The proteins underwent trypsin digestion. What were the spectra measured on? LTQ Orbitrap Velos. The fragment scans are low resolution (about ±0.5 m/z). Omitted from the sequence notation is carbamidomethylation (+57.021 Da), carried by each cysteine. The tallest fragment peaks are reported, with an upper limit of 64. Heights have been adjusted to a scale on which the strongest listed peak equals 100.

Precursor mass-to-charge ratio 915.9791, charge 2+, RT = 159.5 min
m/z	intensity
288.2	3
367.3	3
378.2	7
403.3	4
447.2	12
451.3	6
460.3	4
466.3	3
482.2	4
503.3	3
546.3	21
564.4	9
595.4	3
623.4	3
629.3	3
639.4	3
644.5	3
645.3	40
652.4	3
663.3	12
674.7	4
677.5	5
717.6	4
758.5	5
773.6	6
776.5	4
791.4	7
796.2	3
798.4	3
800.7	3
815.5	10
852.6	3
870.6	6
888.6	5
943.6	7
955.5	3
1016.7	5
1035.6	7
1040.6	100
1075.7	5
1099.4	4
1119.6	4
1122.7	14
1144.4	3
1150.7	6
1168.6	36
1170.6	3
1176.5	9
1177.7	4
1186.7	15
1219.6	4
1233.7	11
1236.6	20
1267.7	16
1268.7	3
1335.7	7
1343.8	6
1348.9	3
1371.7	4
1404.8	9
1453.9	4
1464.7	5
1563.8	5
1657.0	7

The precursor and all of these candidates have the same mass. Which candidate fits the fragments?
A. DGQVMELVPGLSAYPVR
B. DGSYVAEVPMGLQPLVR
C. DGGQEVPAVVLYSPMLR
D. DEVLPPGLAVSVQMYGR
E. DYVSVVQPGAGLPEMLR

Answer: E

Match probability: 99%
Peak labels: 1040.6 (y10) | 645.3 (y5) | 1168.6 (y11) | 546.3 (b5-H2O) | 1267.7 (y12) | 1186.7 (b12) | 447.2 (b4-H2O) | 663.3 (b6) | 815.5 (y7) | 564.4 (b5) | 791.4 (b7) | 943.6 (y9) | 1657.0 (b16) | 378.2 (b3) | 1150.7 (y11-H2O) | 773.6 (b7-H2O) | 888.6 (b8) | 1016.7 (b10) | 758.5 (y6) | 1453.9 (y14) | 288.2 (y2) | 1268.7 (y12 isotope) | 798.4 (y7-NH3) | 1348.9 (y13-H2O)